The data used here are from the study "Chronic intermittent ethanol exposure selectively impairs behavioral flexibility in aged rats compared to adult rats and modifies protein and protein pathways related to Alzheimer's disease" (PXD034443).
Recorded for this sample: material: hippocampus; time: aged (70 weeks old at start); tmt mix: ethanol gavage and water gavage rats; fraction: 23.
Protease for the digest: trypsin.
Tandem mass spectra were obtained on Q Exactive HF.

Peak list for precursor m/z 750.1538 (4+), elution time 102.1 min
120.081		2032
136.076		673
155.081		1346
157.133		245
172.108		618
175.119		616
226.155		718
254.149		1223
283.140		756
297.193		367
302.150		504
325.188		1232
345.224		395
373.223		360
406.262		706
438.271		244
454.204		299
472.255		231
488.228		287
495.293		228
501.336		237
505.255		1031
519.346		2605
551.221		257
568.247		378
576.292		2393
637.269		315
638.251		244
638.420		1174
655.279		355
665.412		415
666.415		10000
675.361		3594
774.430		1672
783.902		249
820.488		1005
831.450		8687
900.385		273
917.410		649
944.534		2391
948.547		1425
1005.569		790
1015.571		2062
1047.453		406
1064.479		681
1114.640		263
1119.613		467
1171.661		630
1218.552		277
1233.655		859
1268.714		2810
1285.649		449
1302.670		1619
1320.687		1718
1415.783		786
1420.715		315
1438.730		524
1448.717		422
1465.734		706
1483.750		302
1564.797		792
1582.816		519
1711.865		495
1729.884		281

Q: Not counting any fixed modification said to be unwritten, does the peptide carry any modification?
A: Yes: a TMTpro tag on the N-terminus and carbamidomethylation on C23.

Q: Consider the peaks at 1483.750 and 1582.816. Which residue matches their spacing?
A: The peaks are 99.066 apart, matching valine (V) with residue mass 99.068.

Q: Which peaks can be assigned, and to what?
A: 120.081 (immonium F), 136.076 (immonium Y), 155.081 (internal PG), 175.119 (y1), 254.149 (internal PGV), 283.140 (internal PGQ), 302.150 (internal FPG), 325.188 (internal PGVA), 345.224 (y3), 406.262 (b1), 438.271 (internal PGVAL), 454.204 (internal PGQGN), 488.228 (y4-NH3), 495.293 (internal PGVALG), 501.336 (b2-H2O), 505.255 (y4), 519.346 (b2), 568.247 (internal PGQGNN), 576.292 (y5), 638.420 (a3), 666.415 (b3), 675.361 (y6), 774.430 (y7), 820.488 (b5), 831.450 (y8), 944.534 (y9), 948.547 (b6), 1005.569 (b7), 1015.571 (y10), 1114.640 (y11), 1119.613 (b8), 1171.661 (y12), 1233.655 (b9), 1268.714 (y13), 1302.670 (b10-H2O), 1320.687 (b10), 1415.783 (y14), 1465.734 (b11-H2O), 1483.750 (b11), 1564.797 (b12-H2O), 1582.816 (b12), 1711.865 (b13-H2O), 1729.884 (b13)

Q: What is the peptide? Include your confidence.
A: [TMTpro]-TLFPGQGNNSYVFPGVALGVVAC[Carbamidomethyl]GLR 99%